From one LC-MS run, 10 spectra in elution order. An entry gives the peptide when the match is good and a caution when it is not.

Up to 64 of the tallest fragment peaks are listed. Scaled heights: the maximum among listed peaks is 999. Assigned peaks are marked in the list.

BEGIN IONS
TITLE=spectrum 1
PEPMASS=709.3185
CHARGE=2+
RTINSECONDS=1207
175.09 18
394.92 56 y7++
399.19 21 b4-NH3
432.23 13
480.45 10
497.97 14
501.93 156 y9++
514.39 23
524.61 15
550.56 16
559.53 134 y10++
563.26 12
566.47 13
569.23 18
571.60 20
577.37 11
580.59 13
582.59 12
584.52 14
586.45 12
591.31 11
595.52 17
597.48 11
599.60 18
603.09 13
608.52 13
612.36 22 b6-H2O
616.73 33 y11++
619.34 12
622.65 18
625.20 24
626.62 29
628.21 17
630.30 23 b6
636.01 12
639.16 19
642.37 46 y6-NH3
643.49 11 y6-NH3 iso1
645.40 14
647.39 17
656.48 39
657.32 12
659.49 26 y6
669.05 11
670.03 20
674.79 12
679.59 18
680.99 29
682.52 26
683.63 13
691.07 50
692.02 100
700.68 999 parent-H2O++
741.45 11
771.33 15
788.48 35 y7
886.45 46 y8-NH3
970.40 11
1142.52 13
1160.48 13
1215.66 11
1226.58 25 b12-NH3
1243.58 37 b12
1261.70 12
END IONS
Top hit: QGDDVDEARAGER (98%)
Chemical formula: C54H88N20O25 | Calculated mass: 1416.6229 Da | Mass error: -0.4 ppm | Matched intensity: 65% | Observed mass: 1416.622 Da | Order taken from the database: Q1-G2, V5-D6, A8-E12

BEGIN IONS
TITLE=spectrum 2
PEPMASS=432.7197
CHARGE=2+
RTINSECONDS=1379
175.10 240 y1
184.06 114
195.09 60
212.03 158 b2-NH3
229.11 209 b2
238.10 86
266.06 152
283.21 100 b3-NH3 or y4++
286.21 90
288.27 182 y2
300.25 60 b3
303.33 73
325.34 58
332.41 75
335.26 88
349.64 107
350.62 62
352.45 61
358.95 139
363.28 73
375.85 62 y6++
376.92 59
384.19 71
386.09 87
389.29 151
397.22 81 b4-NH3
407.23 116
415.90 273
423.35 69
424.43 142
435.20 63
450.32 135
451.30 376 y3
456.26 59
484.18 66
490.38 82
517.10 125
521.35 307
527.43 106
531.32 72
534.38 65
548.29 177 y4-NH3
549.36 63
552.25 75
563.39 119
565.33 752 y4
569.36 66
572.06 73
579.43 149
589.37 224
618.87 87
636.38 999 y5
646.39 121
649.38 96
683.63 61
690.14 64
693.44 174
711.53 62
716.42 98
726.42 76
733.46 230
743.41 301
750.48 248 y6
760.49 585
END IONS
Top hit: NNANYLR (95%)
Chemical formula: C36H57N13O12 | Calculated mass: 863.4250 Da | Mass error: -0.1 ppm | Matched intensity: 38% | Observed mass: 863.425 Da | Order taken from the database: none

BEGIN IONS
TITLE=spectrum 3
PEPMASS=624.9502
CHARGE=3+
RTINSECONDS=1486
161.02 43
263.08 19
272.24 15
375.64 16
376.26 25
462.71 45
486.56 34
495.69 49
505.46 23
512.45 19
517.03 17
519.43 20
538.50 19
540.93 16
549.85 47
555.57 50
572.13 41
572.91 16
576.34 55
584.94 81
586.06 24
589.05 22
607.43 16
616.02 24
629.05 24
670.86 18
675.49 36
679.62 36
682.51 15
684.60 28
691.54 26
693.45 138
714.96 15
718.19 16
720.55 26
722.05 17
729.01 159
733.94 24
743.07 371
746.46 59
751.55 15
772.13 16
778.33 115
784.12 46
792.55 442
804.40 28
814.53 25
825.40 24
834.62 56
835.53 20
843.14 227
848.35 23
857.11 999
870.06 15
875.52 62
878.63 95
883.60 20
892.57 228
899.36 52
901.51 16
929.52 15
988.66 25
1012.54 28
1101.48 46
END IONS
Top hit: no reliable match
Observed mass: 1871.829 Da

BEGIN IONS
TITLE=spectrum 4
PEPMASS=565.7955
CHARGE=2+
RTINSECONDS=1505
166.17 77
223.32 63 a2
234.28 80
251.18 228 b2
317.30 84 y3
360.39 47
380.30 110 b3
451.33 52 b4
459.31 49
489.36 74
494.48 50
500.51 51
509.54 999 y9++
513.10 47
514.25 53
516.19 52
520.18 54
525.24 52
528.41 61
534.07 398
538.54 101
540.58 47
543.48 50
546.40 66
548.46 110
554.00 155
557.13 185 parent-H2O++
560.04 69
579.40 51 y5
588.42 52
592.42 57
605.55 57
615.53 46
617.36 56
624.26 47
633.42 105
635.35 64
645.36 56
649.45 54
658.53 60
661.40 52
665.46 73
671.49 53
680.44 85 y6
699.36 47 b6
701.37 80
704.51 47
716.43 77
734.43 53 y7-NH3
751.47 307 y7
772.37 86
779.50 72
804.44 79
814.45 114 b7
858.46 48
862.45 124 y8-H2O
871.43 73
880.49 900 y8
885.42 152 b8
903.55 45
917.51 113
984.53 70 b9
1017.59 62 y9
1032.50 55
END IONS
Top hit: IHEATFDAVK (99%)
Chemical formula: C51H79N13O16 | Calculated mass: 1129.5768 Da | Mass error: -0.3 ppm | Matched intensity: 52% | Observed mass: 1129.576 Da | Order taken from the database: none

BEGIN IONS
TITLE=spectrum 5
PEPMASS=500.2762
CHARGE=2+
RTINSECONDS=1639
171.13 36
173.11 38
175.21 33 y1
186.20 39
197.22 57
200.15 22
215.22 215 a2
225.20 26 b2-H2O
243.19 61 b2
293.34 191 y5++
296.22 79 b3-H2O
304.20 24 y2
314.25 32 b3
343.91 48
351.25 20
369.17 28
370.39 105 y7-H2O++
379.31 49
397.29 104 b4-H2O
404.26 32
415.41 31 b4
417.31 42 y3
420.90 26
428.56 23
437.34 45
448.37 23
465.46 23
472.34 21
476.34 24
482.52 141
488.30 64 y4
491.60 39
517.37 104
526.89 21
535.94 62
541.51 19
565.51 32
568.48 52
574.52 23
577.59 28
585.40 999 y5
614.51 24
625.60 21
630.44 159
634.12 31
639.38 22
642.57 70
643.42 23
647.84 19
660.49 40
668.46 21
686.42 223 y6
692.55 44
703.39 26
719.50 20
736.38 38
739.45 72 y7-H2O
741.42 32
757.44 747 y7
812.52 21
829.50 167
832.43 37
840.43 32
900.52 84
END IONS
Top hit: EIATPALER (98%)
Chemical formula: C43H74N12O15 | Calculated mass: 998.5397 Da | Mass error: -1.8 ppm | Matched intensity: 60% | Observed mass: 998.538 Da | Order taken from the database: E1-I2

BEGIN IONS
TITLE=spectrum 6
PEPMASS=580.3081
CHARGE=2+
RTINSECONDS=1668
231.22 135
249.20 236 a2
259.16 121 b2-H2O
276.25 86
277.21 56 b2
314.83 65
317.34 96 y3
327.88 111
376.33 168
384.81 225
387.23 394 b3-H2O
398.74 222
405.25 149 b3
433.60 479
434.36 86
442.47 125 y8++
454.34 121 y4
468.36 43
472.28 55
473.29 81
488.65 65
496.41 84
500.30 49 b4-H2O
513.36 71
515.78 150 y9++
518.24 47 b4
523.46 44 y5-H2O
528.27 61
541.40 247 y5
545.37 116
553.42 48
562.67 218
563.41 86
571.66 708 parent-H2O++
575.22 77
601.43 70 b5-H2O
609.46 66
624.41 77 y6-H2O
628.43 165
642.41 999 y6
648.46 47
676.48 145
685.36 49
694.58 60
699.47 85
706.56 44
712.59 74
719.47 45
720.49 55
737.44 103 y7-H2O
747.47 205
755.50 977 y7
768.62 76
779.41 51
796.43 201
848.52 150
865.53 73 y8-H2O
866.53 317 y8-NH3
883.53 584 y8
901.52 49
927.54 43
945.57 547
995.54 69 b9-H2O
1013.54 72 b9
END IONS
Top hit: EFQITSHGLK (99%)
Chemical formula: C52H82N14O16 | Calculated mass: 1158.6033 Da | Mass error: -1.4 ppm | Matched intensity: 55% | Observed mass: 1158.602 Da | Order taken from the database: G8-L9

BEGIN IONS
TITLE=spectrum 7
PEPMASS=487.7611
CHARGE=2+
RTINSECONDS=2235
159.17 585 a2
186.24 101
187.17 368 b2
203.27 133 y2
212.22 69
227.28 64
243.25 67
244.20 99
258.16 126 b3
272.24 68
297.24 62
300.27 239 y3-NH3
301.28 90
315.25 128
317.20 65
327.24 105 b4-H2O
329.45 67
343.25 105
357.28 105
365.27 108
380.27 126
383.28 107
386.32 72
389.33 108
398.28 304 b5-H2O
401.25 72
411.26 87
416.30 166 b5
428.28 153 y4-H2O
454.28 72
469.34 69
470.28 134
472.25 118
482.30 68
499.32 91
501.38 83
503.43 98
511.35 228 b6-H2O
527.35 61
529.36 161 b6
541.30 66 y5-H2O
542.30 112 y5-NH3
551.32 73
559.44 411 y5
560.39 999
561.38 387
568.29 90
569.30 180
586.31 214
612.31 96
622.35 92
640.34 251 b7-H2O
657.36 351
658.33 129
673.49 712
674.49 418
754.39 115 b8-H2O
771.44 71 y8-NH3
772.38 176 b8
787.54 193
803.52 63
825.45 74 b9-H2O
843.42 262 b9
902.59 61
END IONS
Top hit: SVASALENAL (95%)
Chemical formula: C41H71N11O16 | Calculated mass: 973.5080 Da | Mass error: -0.4 ppm | Matched intensity: 38% | Observed mass: 973.508 Da | Order taken from the database: S1-V2, S4-A5, E7-N8

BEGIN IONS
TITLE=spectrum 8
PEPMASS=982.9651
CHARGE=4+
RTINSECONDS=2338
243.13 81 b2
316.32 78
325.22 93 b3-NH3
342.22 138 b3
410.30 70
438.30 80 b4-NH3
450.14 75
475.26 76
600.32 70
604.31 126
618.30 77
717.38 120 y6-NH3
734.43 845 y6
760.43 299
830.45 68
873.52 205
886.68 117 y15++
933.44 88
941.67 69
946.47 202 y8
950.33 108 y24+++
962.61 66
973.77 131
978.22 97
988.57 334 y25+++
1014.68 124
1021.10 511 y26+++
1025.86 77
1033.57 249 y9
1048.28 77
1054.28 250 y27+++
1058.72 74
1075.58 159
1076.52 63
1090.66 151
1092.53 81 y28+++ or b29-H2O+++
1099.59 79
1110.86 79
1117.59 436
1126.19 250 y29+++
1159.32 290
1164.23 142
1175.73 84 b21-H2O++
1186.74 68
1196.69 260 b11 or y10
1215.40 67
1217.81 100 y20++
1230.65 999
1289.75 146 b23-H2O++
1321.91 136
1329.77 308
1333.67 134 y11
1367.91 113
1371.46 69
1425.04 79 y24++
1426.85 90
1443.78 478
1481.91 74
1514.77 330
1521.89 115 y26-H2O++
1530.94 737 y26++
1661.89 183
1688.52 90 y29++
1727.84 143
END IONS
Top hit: QNVIVTDVPDDALDDFRDEPLLDHYSPDPSPFMR (99%)
Chemical formula: C173H258N44O59S | Calculated mass: 3927.8261 Da | Mass error: +1.3 ppm | Matched intensity: 45% | Observed mass: 3927.831 Da | Order taken from the database: Q1-N2, I4-V5, T6-D7, D11-D14, D15-E19, P20-D23, H24-Y25, P27-D28, P29-R34

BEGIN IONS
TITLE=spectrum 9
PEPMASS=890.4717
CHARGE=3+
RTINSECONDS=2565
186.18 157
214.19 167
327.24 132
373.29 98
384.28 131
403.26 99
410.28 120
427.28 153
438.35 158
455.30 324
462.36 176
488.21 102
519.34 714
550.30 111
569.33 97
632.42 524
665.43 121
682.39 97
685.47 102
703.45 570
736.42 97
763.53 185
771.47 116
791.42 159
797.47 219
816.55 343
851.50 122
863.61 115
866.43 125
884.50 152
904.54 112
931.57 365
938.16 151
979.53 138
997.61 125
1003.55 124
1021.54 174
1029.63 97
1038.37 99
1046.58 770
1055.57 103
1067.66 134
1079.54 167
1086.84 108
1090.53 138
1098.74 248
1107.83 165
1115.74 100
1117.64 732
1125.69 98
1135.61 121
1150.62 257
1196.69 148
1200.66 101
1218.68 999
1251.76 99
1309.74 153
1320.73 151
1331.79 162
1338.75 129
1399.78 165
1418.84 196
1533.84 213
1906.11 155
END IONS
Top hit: none found
Observed mass: 2668.393 Da

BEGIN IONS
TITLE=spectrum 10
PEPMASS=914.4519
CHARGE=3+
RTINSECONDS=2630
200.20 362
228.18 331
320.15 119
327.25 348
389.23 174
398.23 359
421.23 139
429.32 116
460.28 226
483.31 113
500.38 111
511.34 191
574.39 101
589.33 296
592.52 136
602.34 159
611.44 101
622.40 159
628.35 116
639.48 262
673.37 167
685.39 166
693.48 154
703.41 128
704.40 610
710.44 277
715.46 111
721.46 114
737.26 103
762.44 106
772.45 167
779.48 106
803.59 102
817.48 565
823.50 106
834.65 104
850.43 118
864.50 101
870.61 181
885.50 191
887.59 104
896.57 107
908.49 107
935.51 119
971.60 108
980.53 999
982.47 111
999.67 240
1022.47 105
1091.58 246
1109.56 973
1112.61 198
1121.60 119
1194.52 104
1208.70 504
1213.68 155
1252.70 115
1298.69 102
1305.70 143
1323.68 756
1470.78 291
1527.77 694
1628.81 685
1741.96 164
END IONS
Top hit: unassigned
Observed mass: 2740.334 Da

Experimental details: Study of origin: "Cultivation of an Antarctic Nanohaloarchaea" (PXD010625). Conditions of this sample: run type: fraction series; organism: Candidatus Nanohaloarchaeum antarcticus with Halorubrum lacusprofundi (enrichment co-culture); material: cells (whole cell protein extract); extract: SDS-PAGE gel slice, in-gel trypsin digest; fraction: gel slice 52-95 kDa. Enzyme used for proteolysis: trypsin. Tandem mass spectra were obtained on Orbitrap Fusion Lumos. The fragment scans are low resolution (about ±0.5 m/z).